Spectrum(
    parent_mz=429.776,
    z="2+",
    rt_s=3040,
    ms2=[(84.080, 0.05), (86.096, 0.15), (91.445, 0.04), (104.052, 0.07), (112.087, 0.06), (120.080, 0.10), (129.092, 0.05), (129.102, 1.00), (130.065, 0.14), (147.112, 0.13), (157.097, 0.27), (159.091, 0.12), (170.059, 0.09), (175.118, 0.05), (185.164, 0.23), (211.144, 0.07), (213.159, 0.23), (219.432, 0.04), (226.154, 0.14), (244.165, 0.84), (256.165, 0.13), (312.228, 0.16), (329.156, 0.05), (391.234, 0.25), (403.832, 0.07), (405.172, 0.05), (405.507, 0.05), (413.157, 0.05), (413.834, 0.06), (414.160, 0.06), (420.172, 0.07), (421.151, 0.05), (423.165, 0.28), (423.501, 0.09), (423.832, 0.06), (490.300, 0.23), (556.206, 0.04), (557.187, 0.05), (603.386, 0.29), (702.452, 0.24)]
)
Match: GVVLVFPK (99%)
Mods: none
Matched intensity: 72%
Bonds covered: 6 of 7
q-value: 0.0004
Order taken from the database: G1-V2
Fragment annotation: 84.080 imm(K-NH3), 86.096 imm(L/I), 120.080 imm(F), 129.102 a2, 147.112 y1, 157.097 b2, 185.164 internal-VL-CO, 213.159 internal-VL, 226.154 y2-H2O, 244.165 y2, 256.165 b3, 312.228 internal-VVL, 391.234 y3, 490.300 y4, 603.386 y5, 702.452 y6

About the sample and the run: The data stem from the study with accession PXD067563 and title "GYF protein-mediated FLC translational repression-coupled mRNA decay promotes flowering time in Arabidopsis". The sample under study is from Arabidopsis thaliana. Recorded for this sample: material: seedlings; time: 1 week old; genotype: wild type; treatment: GFP-Trap pull-down; extract: GFP-Trap immunoprecipitate, on-bead digest. Enzymatic digestion was performed using trypsin. Fragment spectra were generated by HCD and measured on Orbitrap Eclipse.